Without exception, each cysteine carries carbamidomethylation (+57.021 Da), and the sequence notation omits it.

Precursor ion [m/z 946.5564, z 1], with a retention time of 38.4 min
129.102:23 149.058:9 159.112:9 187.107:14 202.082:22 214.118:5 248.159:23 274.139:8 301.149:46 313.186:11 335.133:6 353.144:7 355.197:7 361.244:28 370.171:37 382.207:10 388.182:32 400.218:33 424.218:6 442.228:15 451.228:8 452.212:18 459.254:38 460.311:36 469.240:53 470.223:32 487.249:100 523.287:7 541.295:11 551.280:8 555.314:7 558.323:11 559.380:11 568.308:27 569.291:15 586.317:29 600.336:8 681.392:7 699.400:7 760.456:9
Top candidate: SVSNVVITK
ID confidence: 0.99
Molecular formula: C41H75N11O14 | Error: -0.4 ppm | Explained intensity: 84% | Bonds covered: 6 of 8 | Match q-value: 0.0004 | Source protein: Epidermal growth factor receptor substrate 15 (EPS15, P42566) | Location: 746-754
Interpreted peaks:
- 248.159: y2
- 361.244: y3
- 460.311: y4
- 559.380: y5
- 760.456: y7
- 187.107: b2
- 274.139: b3
- 388.182: b4
- 487.249: b5
- 586.317: b6
- 699.400: b7
- 129.102: y1-18
- 370.171: b4-18
- 469.240: b5-18
- 470.223: b5-17
- 568.308: b6-18
- 569.291: b6-17
- 681.392: b7-18
- 159.112: a2
- 459.254: a5
- 558.323: a6
- 202.082: int SN
- 214.118: int NV
- 301.149: int VSN
- 313.186: int NVV
- 400.218: int VSNV

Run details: The sample under study is from Homo sapiens. The workflow contained no protease digestion step. The data come from Orbitrap Fusion Lumos.